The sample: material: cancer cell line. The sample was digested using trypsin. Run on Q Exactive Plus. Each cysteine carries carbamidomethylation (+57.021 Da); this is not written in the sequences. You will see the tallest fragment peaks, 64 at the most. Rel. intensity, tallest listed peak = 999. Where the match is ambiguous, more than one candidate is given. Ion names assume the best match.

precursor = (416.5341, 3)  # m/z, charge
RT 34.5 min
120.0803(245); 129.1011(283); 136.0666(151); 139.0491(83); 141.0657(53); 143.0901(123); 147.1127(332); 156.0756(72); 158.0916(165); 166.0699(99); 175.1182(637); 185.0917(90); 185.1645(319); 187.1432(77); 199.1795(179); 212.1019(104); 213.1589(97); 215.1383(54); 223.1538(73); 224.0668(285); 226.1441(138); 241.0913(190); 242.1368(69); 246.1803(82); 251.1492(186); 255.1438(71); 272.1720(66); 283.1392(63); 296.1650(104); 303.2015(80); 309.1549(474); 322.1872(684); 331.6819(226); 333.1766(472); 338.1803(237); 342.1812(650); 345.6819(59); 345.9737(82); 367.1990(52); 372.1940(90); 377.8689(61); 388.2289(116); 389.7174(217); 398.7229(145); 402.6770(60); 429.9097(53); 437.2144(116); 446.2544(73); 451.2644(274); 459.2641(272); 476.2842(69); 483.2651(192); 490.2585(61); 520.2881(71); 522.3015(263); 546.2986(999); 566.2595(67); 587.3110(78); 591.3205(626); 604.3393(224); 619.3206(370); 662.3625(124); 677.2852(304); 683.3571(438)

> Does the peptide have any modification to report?
Yes, as follows: phosphorylation on S1.

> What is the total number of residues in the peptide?
It contains 11 residues.

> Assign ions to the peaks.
[(175.1182, "y1 +R"), (388.2289, "y3 +NV"), (459.2641, "y4 +A"), (546.2986, "y5 +S"), (683.3571, "y6 +H"), (342.1812, "y6++"), (398.7229, "y7++ +I"), (158.0916, "y1-NH3"), (333.1766, "y6-H2O++"), (389.7174, "y7-H2O++"), (241.0913, "b3-H3PO4"), (338.1803, "internal IHS"), (451.2644, "internal LIHS")]

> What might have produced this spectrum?
S[Phospho]NGLIHSANVR - 99%